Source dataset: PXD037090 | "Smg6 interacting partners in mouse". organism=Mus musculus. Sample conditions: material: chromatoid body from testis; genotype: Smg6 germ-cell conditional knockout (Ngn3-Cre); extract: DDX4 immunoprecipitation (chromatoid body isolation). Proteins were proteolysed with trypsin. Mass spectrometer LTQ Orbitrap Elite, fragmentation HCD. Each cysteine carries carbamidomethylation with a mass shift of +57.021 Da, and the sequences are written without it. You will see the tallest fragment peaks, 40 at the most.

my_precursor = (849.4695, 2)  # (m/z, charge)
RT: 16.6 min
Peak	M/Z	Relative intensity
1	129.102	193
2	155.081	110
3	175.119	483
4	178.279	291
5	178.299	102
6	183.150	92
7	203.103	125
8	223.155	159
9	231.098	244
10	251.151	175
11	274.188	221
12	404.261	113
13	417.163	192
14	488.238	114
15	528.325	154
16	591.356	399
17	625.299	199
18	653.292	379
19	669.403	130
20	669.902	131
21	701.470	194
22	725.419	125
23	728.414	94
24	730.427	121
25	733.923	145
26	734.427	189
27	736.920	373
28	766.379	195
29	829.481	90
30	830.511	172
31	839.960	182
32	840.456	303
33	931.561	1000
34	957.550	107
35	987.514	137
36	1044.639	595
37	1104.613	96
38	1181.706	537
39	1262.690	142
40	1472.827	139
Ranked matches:
1. GPAPLGTFQVTTPQRK (prob. 99%)
Modified residues: none
Chemical formula: C76H124N22O22
Monoisotopic mass: 1696.9261 Da
Mass error: -0.9 ppm
From protein: Delta(14)-sterol reductase LBR (Lbr, Q3U9G9)
Order taken from the database: G1-P2, P4-L5, G6-T7, P13-K16
Matched peaks: y13²⁺ (736.920) | prec-H2O²⁺ (840.456) | y1-H2O (129.102) | y4 (528.325) | y11 (1262.690) | y13 (1472.827) | y6 (730.427) | b2 (155.081) | y8 (957.550) | y9 (1104.613) | y13-NH3²⁺ (728.414) | y7 (829.481)
Apparently also in the isolation window: TEEGVHITEALITKR, 2+, precursor 848.97. Ions: y1 (175.119) | b2 (231.098) | y3 (404.261) | b4 (417.163) | b6 (653.292) | y6 (701.470) | b7 (766.379) | y7 (830.511) | y8 (931.561) | y9 (1044.639) | y10 (1181.706)